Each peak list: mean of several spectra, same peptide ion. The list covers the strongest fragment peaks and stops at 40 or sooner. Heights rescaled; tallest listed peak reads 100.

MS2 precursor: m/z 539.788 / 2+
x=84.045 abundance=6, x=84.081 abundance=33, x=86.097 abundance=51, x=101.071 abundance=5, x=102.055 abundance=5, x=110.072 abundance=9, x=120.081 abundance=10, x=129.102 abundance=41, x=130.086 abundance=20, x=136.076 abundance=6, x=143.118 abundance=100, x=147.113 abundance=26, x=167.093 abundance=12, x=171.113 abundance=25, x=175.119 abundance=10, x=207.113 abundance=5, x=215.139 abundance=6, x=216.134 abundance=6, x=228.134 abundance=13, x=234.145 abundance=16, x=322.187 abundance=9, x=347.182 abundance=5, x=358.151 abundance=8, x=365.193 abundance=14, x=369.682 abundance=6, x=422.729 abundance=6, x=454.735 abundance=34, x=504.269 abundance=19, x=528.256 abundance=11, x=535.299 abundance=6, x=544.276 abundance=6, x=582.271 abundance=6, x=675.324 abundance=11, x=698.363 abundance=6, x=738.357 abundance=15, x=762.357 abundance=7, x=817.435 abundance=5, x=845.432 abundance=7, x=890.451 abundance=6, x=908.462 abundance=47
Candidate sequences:
* AVGLH(cam)YFSK (confidence 99%)
Modifications: carbamidomethylation on H5 | Chemical formula: C51H75N13O13 | Theoretical neutral mass: 1077.5607 Da
Peak identities:
143.118: a2
86.097: immonium L/I
908.462: y7
129.102: y1-H2O
454.735: y7++
84.081: immonium K-NH3
147.113: y1
171.113: b2
130.086: y1-NH3
504.269: y8++
234.145: y2
738.357: y5
365.193: GLH(cam) internal
228.134: b3
528.256: GLH(cam)Y internal
120.081: immonium F
110.072: immonium H
358.151: H(cam)Y internal
845.432: b7
544.276: y4
698.363: b6
890.451: y7-H2O
369.682: y5++
535.299: b5
136.076: immonium Y
216.134: y2-H2O
817.435: a7

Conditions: Source species: Escherichia coli. MS/MS fragmentation: HCD.